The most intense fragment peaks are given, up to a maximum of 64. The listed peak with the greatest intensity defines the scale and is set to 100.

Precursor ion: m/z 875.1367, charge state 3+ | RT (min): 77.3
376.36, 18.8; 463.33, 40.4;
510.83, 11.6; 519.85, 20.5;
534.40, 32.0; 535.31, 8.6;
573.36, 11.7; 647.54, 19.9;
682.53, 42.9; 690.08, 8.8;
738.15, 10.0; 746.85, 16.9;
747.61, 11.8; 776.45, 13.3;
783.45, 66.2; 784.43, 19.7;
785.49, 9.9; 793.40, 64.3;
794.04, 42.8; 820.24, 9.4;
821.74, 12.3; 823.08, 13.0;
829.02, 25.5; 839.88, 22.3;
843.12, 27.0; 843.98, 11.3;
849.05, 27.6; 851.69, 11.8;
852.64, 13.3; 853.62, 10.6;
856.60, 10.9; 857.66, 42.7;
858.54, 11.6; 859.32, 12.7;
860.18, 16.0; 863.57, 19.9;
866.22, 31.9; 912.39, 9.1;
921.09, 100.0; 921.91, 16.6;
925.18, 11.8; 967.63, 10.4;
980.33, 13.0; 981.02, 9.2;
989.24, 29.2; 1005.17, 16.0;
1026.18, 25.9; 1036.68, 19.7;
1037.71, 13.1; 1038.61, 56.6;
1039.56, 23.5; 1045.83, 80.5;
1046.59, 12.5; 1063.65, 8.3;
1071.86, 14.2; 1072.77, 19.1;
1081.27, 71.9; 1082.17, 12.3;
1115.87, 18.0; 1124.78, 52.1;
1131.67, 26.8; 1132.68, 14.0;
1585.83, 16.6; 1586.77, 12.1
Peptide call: SK[TMT6plex]QPLPSAPENNPEEELASK[TMT6plex] - high, 99%
Modifications: a TMT 6/10/11-plex tag on K2 and a TMT 6/10/11-plex tag on K20; Elemental formula: C108[13C]8H189N27[15N]2O39; Precursor mass error: -0.9 ppm; Share of listed intensity explained: 63%; Organism: Homo sapiens; Neutral mass: 2622.388 Da
Peaks accounted for: 376.36 is y1 +K[TMT6plex]; 463.33 is y2 +S; 534.40 is y3 +A; 647.54 is y4 +L; 776.45 is y5 +E; 1131.67 is y8 +PEE; 1585.83 is y12; 793.40 is y12 2+; 829.02 is y13 2+ +A; 921.09 is y15 2+ +PS; 1026.18 is y17 2+ +PL; 573.36 is b3 +SK[TMT6plex]Q; 783.45 is b5 +PL; 967.63 is b7 +PS; 1038.61 is b8 +A; 519.85 is b8 2+; 690.08 is b11 2+ +PEN; 746.85 is b12 2+ +N; 860.18 is b14 2+ +PE; 989.24 is b16 2+ +EE; 1045.83 is b17 2+ +L; 1081.27 is b18 2+ +A; 1124.78 is b19 2+ +S; 738.15 is b12-H2O 2+; 1036.68 is b17-H2O 2+; 863.57 is b6-NH3 or y14-H2O 2+; 535.31 is y3 isotope; 784.43 is b5 isotope; 1039.56 is b8 isotope; 1132.68 is y8 isotope; 1586.77 is y12 isotope

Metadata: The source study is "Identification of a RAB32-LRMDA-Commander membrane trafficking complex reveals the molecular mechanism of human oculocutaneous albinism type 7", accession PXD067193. Sample from Homo sapiens. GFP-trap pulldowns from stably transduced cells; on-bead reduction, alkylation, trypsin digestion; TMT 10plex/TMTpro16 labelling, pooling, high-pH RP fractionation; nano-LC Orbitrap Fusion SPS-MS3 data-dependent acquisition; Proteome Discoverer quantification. Digestion: trypsin. MS/MS fragmentation: CID. The fragment scans are low resolution (about ±0.5 m/z).